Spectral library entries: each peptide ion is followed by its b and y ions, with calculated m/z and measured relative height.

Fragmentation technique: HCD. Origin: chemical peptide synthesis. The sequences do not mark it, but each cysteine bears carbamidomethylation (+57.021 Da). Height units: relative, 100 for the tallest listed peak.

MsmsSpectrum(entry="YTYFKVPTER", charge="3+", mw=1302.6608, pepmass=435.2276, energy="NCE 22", x=[175.119, 251.635, 265.118, 301.169, 304.162, 352.176, 365.216, 401.710, 405.209, 428.182, 438.751, 502.262, 520.282, 570.806, 575.250, 601.330, 703.345, 729.425, 802.413, 876.494], relInt=[1, 18, 22, 2, 1, 1, 8, 3, 4, 2, 17, 44, 100, 59, 3, 12, 3, 8, 3, 2], label=["y1", "y4^2", "b2", "y5^2", "y2", "b5^2", "y6^2", "b6^2", "y3", "b3", "y7^2", "y4", "y8^2", "y9^2", "b4", "y5", "b5", "y6", "b6", "y7"])

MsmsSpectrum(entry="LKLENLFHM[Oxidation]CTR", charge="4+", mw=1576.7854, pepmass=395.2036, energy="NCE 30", x=[175.119, 242.186, 276.167, 292.120, 355.270, 360.649, 434.184, 436.197, 484.313, 488.908, 490.726, 583.233, 598.356, 612.268, 668.810, 720.292], relInt=[32, 28, 16, 5, 8, 100, 73, 45, 22, 16, 30, 61, 22, 8, 16, 30], label=["y1", "b2", "y2", "y4^2", "b3", "y5^2", "y6^2", "y3", "b4", "y11^3", "y7^2", "y4", "b5", "y9^2", "y10^2", "y5"])

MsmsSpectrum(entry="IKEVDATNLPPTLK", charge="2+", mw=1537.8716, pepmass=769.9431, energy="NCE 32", x=[147.113, 242.186, 260.197, 361.245, 371.229, 458.297, 470.297, 555.350, 585.324, 668.434, 713.401, 782.477, 871.452, 883.525, 954.562, 984.536, 1069.589, 1168.657, 1279.689, 1297.700], relInt=[9, 18, 5, 3, 18, 11, 4, 100, 5, 8, 19, 4, 4, 8, 14, 11, 25, 17, 5, 30], label=["y1", "b2", "y2", "y3", "b3", "y4", "b4", "y5", "b5", "y6", "y13^2", "y7", "b8", "y8", "y9", "b9", "y10", "y11", "b12", "y12"])

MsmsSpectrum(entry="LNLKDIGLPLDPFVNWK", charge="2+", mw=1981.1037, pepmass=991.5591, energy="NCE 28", x=[147.113, 228.134, 447.235, 584.340, 754.446, 790.425, 867.530, 918.506, 1115.588, 1192.694, 1228.672, 1285.694, 1398.778, 1513.805], relInt=[13, 21, 18, 24, 16, 99, 46, 14, 100, 34, 36, 40, 28, 15], label=["y1", "b2", "y3", "b5", "b7", "y6", "b8", "b16^2", "y9", "b11", "y10", "y11", "y12", "y13"])

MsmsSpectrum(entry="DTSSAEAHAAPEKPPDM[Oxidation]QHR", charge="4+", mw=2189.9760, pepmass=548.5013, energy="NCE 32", x=[175.119, 217.082, 400.179, 448.706, 510.581, 512.753, 534.260, 577.274, 577.275, 600.953, 625.801, 629.964, 658.974, 661.320, 696.823, 696.838, 765.368, 799.352, 800.886, 896.404], relInt=[13, 24, 4, 78, 10, 6, 10, 11, 11, 21, 24, 39, 100, 26, 28, 28, 13, 13, 5, 27], label=["y1", "b2", "y6^2", "y7^2", "y13^3", "y8^2", "y14^3", "y15^3", "y9^2", "y16^3", "y10^2", "y17^3", "y18^3", "y11^2", "b14^2", "y12^2", "y13^2", "y6", "y14^2", "y7"])

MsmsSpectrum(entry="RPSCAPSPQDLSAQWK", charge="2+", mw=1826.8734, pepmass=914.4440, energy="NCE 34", x=[147.113, 254.161, 333.192, 461.251, 491.232, 501.224, 532.288, 548.746, 572.261, 605.288, 619.320, 648.804, 669.314, 732.404, 756.346, 841.391, 847.431, 981.457, 1072.542, 1096.484, 1209.568, 1296.600, 1367.637, 1495.696], relInt=[24, 8, 63, 8, 5, 9, 16, 34, 28, 14, 14, 12, 5, 15, 61, 5, 6, 15, 6, 100, 11, 14, 29, 35], label=["y1", "b2", "y2", "y3", "b9^2", "b4", "y4", "b10^2", "b5", "b11^2", "y5", "b12^2", "b6", "y6", "b7", "b15^2", "y7", "b9", "y9", "b10", "b11", "b12", "b13", "b14"])

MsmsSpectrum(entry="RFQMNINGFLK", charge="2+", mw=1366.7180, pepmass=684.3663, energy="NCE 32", x=[147.113, 260.197, 304.177, 339.163, 395.705, 407.265, 432.235, 452.727, 464.287, 481.237, 563.276, 578.330, 611.313, 677.319, 691.414, 790.403, 805.457, 904.446, 936.497, 961.467, 1108.536, 1211.624, 1221.620], relInt=[84, 64, 3, 9, 8, 13, 12, 7, 19, 58, 12, 10, 2, 39, 3, 32, 3, 22, 5, 100, 89, 3, 40], label=["y1", "y2", "b2", "b5^2", "b6^2", "y3", "b3", "b7^2", "y4", "b8^2", "b4", "y5", "b10^2", "b5", "y6", "b6", "y7", "b7", "y8", "b8", "b9", "y10", "b10"])